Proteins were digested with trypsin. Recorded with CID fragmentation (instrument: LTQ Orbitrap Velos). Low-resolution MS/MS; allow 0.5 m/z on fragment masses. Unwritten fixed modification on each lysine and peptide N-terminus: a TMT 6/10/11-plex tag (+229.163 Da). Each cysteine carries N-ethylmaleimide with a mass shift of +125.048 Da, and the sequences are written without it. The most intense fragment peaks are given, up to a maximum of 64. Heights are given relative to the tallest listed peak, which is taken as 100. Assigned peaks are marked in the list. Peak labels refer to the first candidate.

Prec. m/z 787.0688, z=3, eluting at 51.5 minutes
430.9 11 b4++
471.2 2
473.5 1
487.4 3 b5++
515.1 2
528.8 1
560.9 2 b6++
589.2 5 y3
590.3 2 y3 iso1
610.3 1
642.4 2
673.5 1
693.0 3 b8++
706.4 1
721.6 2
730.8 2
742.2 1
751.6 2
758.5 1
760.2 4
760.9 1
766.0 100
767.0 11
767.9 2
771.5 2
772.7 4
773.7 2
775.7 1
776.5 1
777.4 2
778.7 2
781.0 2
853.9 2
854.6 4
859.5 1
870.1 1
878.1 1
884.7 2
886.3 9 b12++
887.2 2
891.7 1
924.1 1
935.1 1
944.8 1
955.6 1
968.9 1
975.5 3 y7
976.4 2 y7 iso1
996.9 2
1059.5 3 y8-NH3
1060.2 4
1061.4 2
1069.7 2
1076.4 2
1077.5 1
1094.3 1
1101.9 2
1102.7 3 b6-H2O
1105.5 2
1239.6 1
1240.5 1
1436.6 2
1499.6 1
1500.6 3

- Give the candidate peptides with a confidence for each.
  - KGTDIM[Oxidation]YTGTLDCWR - firm, 99%

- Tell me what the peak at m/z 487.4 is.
  m/z 487.4 is labelled b5++, which refers to the first 5 residues (KGTDI), charge 2+.

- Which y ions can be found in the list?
  y3 and y7.